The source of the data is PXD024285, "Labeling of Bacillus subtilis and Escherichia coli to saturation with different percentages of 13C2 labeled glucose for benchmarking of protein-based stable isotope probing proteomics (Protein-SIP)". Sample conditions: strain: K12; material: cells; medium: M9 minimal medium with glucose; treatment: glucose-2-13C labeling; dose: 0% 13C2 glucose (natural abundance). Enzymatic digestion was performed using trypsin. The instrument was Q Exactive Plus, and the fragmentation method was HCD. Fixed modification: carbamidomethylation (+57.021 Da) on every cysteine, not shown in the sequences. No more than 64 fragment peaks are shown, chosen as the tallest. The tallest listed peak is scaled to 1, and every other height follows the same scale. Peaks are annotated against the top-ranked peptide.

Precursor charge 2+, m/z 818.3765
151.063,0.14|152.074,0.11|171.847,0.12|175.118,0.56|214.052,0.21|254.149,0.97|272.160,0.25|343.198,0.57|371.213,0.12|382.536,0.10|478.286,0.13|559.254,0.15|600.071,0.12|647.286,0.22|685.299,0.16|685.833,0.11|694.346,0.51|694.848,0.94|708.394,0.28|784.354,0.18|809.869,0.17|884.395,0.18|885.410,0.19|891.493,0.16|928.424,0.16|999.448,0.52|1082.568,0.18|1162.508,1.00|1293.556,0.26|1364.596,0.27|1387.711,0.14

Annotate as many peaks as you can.
175.12 y1 | 254.15 b3-H2O | 272.16 b3 | 343.20 b4 | 647.29 y10 2+ | 784.35 y6 | 809.87 parent-NH3 2+ | 885.41 y7 | 999.45 y8 | 1162.51 y9 | 1293.56 y10 | 1364.60 y11

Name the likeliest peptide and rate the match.
ASLAMYNTHEEVDR
P(correct): 99%
Alternative assignments: none found

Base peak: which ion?
m/z 1162.508 is identified as y9, representing the last 9 residues (YNTHEEVDR), charge 1+.